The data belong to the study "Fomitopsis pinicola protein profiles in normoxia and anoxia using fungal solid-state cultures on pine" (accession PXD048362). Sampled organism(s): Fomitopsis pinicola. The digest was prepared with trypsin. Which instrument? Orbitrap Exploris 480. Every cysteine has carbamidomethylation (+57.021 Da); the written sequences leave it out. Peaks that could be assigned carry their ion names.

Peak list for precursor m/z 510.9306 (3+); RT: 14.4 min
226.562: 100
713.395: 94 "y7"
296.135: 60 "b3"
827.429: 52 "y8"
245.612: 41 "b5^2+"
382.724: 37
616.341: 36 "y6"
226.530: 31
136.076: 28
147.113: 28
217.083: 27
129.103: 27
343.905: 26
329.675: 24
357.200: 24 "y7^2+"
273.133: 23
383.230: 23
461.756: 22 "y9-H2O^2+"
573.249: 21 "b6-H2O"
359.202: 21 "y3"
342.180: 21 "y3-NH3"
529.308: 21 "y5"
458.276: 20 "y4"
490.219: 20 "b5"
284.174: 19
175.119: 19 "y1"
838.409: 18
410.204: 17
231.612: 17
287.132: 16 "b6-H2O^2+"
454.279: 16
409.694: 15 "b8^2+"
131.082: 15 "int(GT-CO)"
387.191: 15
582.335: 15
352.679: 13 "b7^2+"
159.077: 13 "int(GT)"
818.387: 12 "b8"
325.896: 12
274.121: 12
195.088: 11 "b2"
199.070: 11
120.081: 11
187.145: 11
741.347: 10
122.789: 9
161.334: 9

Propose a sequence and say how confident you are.
- HGTGHTINPSAVPSR 99%

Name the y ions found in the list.
y1, y3, y4, y5, y6, y7 and y8.